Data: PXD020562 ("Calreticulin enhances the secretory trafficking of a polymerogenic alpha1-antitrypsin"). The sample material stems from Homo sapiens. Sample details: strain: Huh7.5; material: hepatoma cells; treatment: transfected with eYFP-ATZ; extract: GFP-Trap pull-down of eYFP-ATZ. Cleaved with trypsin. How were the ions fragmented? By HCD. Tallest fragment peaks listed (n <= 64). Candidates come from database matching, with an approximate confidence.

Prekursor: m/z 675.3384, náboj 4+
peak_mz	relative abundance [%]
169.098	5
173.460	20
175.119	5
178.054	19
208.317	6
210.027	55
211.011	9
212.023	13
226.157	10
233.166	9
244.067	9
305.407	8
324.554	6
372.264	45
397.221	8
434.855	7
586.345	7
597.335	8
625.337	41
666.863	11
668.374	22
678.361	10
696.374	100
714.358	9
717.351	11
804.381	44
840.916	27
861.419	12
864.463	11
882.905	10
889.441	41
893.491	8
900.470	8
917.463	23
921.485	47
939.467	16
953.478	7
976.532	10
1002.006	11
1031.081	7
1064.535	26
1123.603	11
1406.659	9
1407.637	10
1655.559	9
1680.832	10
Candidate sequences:
#1 ERIPEAPAGPPSDFGLFLSDDDPKK (high)
Monoisotopic mass: 2697.3286 Da; Explained intensity: 62%; Cleavages seen: 11 of 24; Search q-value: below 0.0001; Organism: Homo sapiens; Measured neutral mass: 2697.324 Da
Assignments:
696.374: b6
921.485: b9
372.264: y3
804.381: y7
889.441: y16²⁺
625.337: b5
840.916: y15²⁺
1064.535: y9
917.463: y8
939.467: b18-NH3²⁺
864.463: b8
717.351: y6
1002.006: y19²⁺
678.361: b6-H2O
226.157: int PK
1680.832: y15
893.491: a9
397.221: b7²⁺
953.478: y18²⁺
169.098: int AP